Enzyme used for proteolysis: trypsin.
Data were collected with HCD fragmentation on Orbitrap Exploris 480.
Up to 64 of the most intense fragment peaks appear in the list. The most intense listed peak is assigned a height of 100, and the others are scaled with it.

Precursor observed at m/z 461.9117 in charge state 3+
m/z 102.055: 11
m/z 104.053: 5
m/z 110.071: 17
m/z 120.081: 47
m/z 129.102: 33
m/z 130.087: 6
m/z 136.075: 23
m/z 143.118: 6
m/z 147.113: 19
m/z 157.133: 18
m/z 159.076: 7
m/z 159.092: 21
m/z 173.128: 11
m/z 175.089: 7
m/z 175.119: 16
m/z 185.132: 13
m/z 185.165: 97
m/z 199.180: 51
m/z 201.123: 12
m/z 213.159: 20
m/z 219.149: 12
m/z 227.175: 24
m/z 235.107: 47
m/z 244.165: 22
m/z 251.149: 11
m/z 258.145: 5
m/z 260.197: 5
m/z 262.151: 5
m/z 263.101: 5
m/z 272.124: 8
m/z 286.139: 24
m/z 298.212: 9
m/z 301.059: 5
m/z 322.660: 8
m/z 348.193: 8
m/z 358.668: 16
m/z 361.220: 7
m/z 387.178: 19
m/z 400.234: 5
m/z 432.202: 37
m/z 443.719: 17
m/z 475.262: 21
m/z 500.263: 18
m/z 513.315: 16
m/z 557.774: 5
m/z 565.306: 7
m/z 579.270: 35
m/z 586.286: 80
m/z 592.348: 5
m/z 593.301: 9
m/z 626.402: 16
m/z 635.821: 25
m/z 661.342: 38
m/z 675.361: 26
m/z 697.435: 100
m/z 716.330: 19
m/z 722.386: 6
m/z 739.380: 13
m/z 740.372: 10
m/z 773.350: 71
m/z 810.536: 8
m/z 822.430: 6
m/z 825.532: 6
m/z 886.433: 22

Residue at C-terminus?
R, that is, arginine.

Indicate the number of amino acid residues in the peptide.
Number of residues: 12.

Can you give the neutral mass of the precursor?
1382.713 Da. Working: subtract the proton mass 1.00728 from the m/z, then multiply by 3.

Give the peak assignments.
175.12: y1 +R; 432.20: y3 +PC(cam); 579.27: y4 +F; 716.33: y5 +H; 358.67: y5(2+); 773.35: y6 +G; 387.18: y6(2+); 886.43: y7 +L; 443.72: y7(2+); 500.26: y8(2+) +L; 557.77: y9(2+) +D; 586.29: y10(2+) +G; 635.82: y11(2+) +V; 213.16: b2 +LV; 185.17: a2; 272.12: internal VGD; 286.14: internal GDL; 110.07: immonium H; 120.08: immonium F

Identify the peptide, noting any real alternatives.
LVGDLLGHFPC(cam)R - secure
Probably co-isolated: IIAILQPR/2 at m/z 462.30, with 227.18: b2; 298.21: b3; 513.32: y4; 626.40: y5; 697.44: y6